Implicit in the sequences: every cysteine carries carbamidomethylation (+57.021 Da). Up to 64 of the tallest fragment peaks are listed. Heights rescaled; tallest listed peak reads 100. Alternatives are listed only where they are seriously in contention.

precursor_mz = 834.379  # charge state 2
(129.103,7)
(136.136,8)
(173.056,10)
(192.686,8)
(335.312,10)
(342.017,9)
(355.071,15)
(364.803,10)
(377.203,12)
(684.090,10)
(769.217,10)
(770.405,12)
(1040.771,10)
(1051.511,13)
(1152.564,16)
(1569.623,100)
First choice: DGNQTTSHSSYITEK (confidence 90%)
Formula: C68H106N20O29
Theoretical neutral mass: 1666.7435 Da
Backbone bonds with an ion: 4 of 14
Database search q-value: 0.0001
Species: Trichoplusia ni
Marked peaks: 129.103 = y(1)-H2O+, 173.056 = b(2)+, 377.203 = y(3)+, 1051.511 = y(9)+, 1152.564 = y(10)+

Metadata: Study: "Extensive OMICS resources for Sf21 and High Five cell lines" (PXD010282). The study's record names Spodoptera frugiperda and Trichoplusia ni. The proteins underwent trypsin digestion. Note that fragments of known charge are reported as if singly charged.